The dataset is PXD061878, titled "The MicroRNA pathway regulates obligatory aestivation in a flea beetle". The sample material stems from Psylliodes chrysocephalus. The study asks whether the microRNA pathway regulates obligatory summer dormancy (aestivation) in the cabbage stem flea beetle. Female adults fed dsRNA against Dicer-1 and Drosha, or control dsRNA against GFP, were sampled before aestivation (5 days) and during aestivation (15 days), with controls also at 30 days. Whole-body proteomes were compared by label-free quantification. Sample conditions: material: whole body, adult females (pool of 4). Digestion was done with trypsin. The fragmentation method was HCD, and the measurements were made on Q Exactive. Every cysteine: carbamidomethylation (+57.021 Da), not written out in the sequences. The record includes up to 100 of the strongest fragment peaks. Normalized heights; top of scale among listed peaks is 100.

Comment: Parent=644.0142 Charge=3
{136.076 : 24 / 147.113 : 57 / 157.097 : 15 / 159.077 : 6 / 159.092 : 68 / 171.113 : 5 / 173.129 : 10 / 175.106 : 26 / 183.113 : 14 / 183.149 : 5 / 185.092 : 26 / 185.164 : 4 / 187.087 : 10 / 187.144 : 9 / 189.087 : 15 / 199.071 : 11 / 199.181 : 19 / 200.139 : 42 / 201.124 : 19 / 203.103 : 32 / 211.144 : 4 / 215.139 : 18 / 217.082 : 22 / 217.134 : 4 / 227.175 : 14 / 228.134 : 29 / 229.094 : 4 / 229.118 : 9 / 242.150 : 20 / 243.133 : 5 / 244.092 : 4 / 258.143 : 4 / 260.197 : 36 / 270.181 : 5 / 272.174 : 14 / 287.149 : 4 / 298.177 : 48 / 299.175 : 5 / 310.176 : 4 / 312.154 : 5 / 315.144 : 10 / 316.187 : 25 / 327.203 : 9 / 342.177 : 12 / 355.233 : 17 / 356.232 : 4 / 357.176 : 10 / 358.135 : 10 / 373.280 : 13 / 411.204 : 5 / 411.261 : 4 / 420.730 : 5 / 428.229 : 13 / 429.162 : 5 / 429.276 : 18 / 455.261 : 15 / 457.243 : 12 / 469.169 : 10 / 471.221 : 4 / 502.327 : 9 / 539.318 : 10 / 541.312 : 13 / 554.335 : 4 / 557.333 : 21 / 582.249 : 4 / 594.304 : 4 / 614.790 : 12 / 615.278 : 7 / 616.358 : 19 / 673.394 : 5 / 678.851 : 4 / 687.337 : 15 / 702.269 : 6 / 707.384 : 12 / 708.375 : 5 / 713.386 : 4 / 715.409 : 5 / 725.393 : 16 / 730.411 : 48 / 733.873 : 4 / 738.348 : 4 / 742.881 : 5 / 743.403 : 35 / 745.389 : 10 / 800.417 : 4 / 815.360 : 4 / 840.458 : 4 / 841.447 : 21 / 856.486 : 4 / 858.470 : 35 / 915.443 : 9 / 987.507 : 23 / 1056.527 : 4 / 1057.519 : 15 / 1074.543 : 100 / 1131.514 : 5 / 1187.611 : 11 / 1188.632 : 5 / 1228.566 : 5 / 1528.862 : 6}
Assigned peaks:
- y1 +K, 147.113
- y2 +I, 260.197
- y3 +I, 373.280
- y3 2+, 187.144
- y4 +E, 502.327
- y5 +N, 616.358
- y6 +N, 730.411
- y7 +Q, 858.470
- y8 +E, 987.507
- y9 +S, 1074.543
- y10 +L, 1187.611
- b2 +TT, 203.103
- b3 +L, 316.187
- b4 +L, 429.276
- b5 +Q, 557.333
- b6 +W, 743.403
- b7 +L, 856.486
- y6-NH3, 713.386
- y7-H2O, 840.458
- y7-NH3, 841.447
- y7-H2O 2+, 420.730
- y9-H2O, 1056.527
- y9-NH3, 1057.519
- y11-NH3 2+, 678.851
- y12-NH3 2+, 742.881
- b2-H2O, 185.092
- b3-H2O, 298.177
- b4-H2O, 411.261
- b5-H2O, 539.318
- b6-H2O, 725.393
- a2, 175.106
- internal-LS-CO, 173.129
- internal-LS-H2O, 183.113
- internal-SE-CO, 189.087
- internal-SE-H2O, 199.071
- internal-LL-CO, 199.181
- internal-LS, 201.124
- internal-TL, 215.139
- internal-SE, 217.082
- internal-LL, 227.175
- internal-NN, 229.094
- internal-LQ, 242.150
- internal-EI, 243.133
- internal-NE, 244.092
- internal-QW-CO, 287.149
- internal-QW, 315.144
- internal-LLQ, 355.233
- internal-NEI, 357.176
- internal-NNE, 358.135
- internal-LQW, 428.229
- internal-NNEI, 471.221
- internal-LLQW, 541.312
- immonium W, 159.092
Proposed sequence: TTLLQWLSEQNNEIIK (0.99)
Molecular formula: C86H140N22O28 | Mass error: +0.0 ppm | Backbone bonds with an ion: 14 of 15 | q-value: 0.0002 | Protein match: KASH domain-containing protein (PSYICH_LOCUS12718, A0A9P0D983) | Location: 1043-1058 | Measured neutral mass: 1929.021 Da